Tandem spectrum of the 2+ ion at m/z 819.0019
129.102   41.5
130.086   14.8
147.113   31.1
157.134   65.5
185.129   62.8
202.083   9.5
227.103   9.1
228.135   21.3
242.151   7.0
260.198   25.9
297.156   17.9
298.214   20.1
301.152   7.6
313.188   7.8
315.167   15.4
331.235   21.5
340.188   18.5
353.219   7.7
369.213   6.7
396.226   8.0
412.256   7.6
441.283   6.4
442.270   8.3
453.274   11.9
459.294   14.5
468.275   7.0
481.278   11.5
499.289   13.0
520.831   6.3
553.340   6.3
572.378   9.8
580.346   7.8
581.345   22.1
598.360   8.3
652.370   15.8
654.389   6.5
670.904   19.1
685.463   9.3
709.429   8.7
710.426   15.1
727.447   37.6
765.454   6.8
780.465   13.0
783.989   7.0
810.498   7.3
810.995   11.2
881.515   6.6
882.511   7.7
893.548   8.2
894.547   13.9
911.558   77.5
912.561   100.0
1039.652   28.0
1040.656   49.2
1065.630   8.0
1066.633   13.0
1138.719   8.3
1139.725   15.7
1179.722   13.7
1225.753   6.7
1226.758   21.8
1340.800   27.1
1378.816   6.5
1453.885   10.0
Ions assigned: 147.113 (y1 +K); 260.198 (y2 +L); 331.235 (y3 +A); 459.294 (y4 +Q); 572.378 (y5 +L); 685.463 (y6 +L); 911.558 (y8 +PE); 1039.652 (y9 +K); 1138.719 (y10 +V); 1225.753 (y11 +S); 185.129 (b2 +AI); 298.214 (b3 +L); 412.256 (b4 +N); 499.289 (b5 +S); 598.360 (b6 +V); 1065.630 (b10); 129.102 (y1-H2O); 130.086 (y1-NH3); 441.283 (y4-H2O); 442.270 (y4-NH3); 893.548 (y8-H2O); 481.278 (b5-H2O); 580.346 (b6-H2O); 709.429 (b7-NH3); 581.345 (b11-NH3++); 157.134 (a2); 810.498 (parent-NH3++); 202.083 (internal NS); 227.103 (internal PE); 228.135 (internal LN); 242.151 (internal LQ); 297.156 (internal LNS-H2O); 301.152 (internal NSV); 313.188 (internal LQA); 315.167 (internal LNS); 340.188 (internal PEL); 453.274 (internal PELL); 652.370 (internal PELLQA); 810.995 (parent-NH3++ 13C)
Candidate: AILNSVKPELLQALK
Probability correct: 99%
Elemental formula: C75H133N19O21 | Monoisotopic mass: 1635.9923 Da | Cleavages seen: 12 of 14 | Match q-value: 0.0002 | Species: Arabidopsis thaliana | Stretches of unproven order: A1-I2, P8-E9

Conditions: Taxonomy: Arabidopsis thaliana. Recorded for this sample: genotype: DCS3 overexpression (HA tag); treatment: immunoprecipitation bait DCS3 (HA tag). The proteins underwent trypsin digestion. Instrument and fragmentation method: Orbitrap Fusion, HCD.